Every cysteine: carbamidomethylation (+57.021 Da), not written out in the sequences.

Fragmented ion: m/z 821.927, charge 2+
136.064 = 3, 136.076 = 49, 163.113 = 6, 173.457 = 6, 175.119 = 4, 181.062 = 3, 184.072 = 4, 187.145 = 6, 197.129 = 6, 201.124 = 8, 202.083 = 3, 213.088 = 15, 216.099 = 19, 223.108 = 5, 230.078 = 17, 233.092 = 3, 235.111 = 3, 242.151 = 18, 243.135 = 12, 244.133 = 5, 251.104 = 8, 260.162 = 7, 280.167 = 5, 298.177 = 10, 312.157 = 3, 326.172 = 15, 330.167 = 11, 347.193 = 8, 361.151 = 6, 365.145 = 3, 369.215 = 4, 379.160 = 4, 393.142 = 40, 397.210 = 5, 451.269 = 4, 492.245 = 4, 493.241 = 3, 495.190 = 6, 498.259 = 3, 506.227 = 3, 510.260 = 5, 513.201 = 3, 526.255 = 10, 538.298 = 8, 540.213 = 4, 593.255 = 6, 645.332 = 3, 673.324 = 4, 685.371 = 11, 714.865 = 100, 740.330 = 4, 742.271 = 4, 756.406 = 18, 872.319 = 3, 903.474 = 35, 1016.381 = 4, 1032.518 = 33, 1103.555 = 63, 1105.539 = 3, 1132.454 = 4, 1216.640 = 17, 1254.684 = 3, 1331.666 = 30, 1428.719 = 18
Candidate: ITPN[Deamidated]LAEFAFSLYR
Match confidence: high, 99%
Modified residues: deamidation on N4
Elemental formula: C78H115N17O22
Monoisotopic mass: 1641.8403 Da
Share of listed intensity explained: 62%
Backbone bonds with an ion: 11 of 13
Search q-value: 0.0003
Precursor neutral mass: 1641.839 Da
Stretches of unproven order: I1-T2, L12-Y13
Peak identities: Y immonium 136.08; y1 175.12; a2 187.15; b2-H2O 197.13; internal SL 201.12; internal PN[Deamidated] 213.09; internal FS 235.11; internal PN[Deamidated]L 326.17; internal PN[Deamidated]LA 397.21; y3 451.27; internal PN[Deamidated]LAE 526.26; y4 538.30; internal PN[Deamidated]LAEF 673.32; y5 685.37; y12²⁺ 714.87; y6 756.41; y7 903.47; y8 1032.52; y9 1103.56; y10 1216.64; y11 1331.67; y12 1428.72

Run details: organism=Homo sapiens. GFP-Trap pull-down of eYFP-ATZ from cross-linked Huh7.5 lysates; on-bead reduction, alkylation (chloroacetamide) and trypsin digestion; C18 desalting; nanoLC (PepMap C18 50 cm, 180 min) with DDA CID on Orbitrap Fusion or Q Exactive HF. The digest was prepared with trypsin. The data were collected using HCD fragmentation.